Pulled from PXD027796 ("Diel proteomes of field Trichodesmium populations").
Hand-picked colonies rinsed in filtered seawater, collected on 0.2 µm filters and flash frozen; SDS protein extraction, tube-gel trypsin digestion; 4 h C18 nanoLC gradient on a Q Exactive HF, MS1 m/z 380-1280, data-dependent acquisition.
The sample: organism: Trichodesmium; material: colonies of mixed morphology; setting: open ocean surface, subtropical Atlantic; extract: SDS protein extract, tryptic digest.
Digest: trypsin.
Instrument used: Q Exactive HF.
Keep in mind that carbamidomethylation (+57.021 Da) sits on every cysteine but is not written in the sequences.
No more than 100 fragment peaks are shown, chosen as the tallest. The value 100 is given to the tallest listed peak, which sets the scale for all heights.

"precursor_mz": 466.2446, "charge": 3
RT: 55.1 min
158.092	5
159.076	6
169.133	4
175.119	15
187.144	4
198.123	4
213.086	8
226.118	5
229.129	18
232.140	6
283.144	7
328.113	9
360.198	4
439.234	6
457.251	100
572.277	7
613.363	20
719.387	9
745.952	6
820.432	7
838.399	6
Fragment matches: {"y1 +R": 175.119, "y2 +G": 232.140, "y3 +Q": 360.198, "y4 +P": 457.251, "y4^2+": 229.129, "y5 +D": 572.277, "b2 +TG": 159.076, "b6": 613.363, "y1-NH3": 158.092, "internal PQ-CO": 198.123, "internal PD": 213.086, "internal PQ": 226.118, "internal PDD": 328.113}
Candidate peptides:
1) TGVKLNPDDPQGR	secure, 99%
Calculated mass: 1395.7106 Da
Mass error: +1.0 ppm
Share of listed intensity explained: 81%
Observed mass: 1395.712 Da